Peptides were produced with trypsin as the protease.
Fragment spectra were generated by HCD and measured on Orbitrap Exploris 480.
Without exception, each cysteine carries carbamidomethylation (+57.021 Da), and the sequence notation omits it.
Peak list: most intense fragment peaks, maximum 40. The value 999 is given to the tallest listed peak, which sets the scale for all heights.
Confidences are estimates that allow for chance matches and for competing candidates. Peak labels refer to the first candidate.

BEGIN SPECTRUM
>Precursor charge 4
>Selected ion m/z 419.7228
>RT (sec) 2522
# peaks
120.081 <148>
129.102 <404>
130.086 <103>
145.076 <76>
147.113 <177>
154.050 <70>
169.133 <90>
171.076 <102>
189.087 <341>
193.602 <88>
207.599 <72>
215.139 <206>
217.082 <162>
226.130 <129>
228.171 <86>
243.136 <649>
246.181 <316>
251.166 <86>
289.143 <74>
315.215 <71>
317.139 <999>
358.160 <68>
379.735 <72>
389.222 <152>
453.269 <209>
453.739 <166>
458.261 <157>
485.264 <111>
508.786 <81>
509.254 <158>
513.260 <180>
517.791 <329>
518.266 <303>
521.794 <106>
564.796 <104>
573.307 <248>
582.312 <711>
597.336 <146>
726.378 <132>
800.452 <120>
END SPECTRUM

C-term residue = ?
Lysine [K].

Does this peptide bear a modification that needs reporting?
No, nothing to report.

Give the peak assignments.
317.139 b2, 582.312 y9^2+, 129.102 y1-H2O, 517.791 y8^2+, 573.307 y9-H2O^2+, 453.269 y7^2+, 513.260 b4, 147.113 y1, 120.081 immonium F, 485.264 a4, 130.086 y1-NH3, 508.786 y8-H2O^2+, 289.143 a2, 207.599 b3^2+, 379.735 y6^2+, 315.215 y5^2+, 358.160 int. VEE

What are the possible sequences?
RCPVEEFEVRARK
Conf.: confident

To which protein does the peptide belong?
Protein purity of essence (LOC113494523, A0A7E5VK81), residues 4935 to 4947.

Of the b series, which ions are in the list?
b2, b3 and b4.